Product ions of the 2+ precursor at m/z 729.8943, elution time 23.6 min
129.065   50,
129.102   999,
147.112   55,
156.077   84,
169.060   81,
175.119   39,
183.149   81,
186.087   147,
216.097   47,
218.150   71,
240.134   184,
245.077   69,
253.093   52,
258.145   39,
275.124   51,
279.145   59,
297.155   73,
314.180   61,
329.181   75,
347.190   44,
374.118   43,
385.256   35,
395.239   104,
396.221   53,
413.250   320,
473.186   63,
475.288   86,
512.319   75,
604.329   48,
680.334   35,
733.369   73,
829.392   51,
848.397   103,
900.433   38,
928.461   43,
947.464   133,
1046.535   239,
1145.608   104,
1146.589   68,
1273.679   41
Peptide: GQKVVVDEEKEAK
Match probability: 0.99
Also possible: none in contention
Chemical formula: C62H107N17O23
Theoretical neutral mass: 1457.7726 Da
Share of listed intensity explained: 82%
Annotated peaks:
129.102,y1-H2O
413.250,b4
1046.535,y9
240.134,int(EK-H2O)
186.087,b2
947.464,y8
395.239,b4-H2O
1145.608,y10
848.397,y7
475.288,y4
169.060,b2-NH3
329.181,y3-H2O
512.319,b5
297.155,b3-NH3
733.369,y6
218.150,y2
245.077,int(DE)
473.186,int(VDEE)
314.180,b3
147.112,y1
396.221,b4-NH3
604.329,y5
347.190,y3
374.118,int(DEE)
258.145,int(EK)
385.256,a4

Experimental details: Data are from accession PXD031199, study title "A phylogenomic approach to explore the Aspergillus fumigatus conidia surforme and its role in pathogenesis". Conditions of this sample: material: conidial surface peptides (trypsin shaving); medium: potato dextrose agar. Proteins were subjected to digestion with trypsin. Spectra were acquired on Q Exactive HF.